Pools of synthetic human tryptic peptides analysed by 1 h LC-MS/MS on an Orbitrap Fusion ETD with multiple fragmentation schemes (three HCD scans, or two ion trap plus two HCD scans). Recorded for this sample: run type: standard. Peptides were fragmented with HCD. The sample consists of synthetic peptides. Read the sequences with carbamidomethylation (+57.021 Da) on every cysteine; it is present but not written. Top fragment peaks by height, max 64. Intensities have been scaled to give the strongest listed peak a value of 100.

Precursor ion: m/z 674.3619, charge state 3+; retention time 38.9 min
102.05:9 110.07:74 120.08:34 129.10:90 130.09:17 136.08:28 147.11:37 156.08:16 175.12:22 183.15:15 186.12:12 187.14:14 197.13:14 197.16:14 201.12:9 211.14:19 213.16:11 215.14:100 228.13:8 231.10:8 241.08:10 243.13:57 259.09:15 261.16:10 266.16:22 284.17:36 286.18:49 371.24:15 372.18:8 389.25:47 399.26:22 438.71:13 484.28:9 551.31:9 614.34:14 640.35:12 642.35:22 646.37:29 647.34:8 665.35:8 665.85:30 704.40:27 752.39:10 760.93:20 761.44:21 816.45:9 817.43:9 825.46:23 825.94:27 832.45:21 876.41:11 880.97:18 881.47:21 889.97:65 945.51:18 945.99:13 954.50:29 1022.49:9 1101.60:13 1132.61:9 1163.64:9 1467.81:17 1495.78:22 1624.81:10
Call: LEEEIQTLRVYYSLHK (0.99)
Modifications: none
Formula: C92H145N23O28
Share of listed intensity explained: 57%
Bonds covered: 10 of 15
Neutral mass: 2020.064 Da
Residues whose order the peaks leave open: T7-Y12
Fragment matches:
147.11,y1+
284.17,y2+
484.28,y4+
640.35,y10++
704.40,y11++
760.93,y12++
825.46,y13++
889.97,y14++
954.50,y15++
243.13,b2+
372.18,b3+
1624.81,b13+
129.10,y1-H2O+
130.09,y1-NH3+
266.16,y2-H2O+
816.45,y13-H2O++
880.97,y14-H2O++
945.99,y15-NH3++
215.14,a2+
201.12,SL internal
231.10,EE-CO internal
241.08,EE-H2O internal
259.09,EE internal
371.24,TLR internal
102.05,immonium E
110.07,immonium H
136.08,immonium Y
761.44,y12++ M+1
881.47,y14-H2O++ M+1